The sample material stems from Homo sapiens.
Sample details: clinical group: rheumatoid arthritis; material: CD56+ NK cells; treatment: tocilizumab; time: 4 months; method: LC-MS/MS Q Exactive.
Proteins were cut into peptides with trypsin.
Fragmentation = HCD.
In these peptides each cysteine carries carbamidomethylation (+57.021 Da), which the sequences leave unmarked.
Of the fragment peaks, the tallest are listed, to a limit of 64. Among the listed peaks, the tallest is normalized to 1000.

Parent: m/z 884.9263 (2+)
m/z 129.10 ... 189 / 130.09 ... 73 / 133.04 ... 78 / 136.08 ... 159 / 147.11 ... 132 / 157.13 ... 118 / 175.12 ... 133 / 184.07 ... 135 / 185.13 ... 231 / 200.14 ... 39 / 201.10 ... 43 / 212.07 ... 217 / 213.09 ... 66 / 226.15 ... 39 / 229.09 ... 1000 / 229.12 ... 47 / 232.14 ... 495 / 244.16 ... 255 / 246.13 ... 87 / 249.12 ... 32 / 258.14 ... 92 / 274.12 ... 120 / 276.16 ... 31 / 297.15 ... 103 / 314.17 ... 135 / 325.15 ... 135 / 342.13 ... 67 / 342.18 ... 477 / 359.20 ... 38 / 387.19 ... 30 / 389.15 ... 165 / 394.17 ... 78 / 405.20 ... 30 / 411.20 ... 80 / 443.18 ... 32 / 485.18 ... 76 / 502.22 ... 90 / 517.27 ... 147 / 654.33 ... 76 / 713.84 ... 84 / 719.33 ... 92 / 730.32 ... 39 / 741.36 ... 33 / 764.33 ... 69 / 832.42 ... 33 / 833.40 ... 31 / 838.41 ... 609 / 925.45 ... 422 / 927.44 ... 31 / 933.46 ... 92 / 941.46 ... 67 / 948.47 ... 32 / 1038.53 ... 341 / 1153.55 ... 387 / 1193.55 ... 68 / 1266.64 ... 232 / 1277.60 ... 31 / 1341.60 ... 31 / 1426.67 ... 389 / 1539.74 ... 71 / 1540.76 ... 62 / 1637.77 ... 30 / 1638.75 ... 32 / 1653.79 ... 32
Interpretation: NNICLDLSPSHGLDGR at M+1
Reliability: 90%
Intensity explained: 67% | Bond coverage: 13 of 15 | Organism: Homo sapiens | Order not shown by the fragments: G12-D14
Fragment ions: 175.12 [y1], 232.14 [y2], 517.27 [y5], 654.33 [y6], 741.36 [y7], 838.41 [y8], 925.45 [y9], 1038.53 [y10], 1153.55 [y11], 1266.64 [y12], 1426.67 [y13], 713.84 [y13(2+)], 1653.79 [y15], 229.09 [b2], 342.18 [b3], 730.32 [b6], 411.20 [y8-NH3(2+)], 212.07 [b2-NH3], 325.15 [b3-NH3], 485.18 [b4-NH3], 201.10 [a2], 229.12 [int LD], 246.13 [int IC-CO], 274.12 [int IC], 389.15 [int CLD], 133.04 [imm(C(cam))]